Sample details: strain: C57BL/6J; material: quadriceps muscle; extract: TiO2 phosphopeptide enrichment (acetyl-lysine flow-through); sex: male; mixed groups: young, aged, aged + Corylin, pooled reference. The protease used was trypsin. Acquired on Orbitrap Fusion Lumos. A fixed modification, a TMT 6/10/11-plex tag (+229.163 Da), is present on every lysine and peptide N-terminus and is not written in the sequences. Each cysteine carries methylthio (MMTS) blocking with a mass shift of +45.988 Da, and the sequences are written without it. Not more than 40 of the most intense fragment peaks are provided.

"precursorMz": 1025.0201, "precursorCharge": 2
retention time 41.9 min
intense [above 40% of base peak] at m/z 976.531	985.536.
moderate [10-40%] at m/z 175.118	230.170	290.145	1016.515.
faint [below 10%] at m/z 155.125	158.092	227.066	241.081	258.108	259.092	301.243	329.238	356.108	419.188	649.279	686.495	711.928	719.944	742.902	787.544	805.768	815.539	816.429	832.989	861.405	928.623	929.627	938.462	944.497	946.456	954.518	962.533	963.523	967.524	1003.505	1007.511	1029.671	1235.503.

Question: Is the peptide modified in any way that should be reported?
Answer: Yes, modified as follows: phosphorylation on Y6.

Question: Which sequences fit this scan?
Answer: VKELTY(+79.97)QTEEDR, 95%

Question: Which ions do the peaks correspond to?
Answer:
175.118,y1
290.145,y2
419.188,y3
649.279,y5
329.238,b1
686.495,b2
815.539,b3
928.623,b4
1029.671,b5
158.092,y1-NH3
301.243,a1
787.544,a3
230.170,intact tag

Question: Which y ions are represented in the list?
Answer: y1, y2, y3 and y5.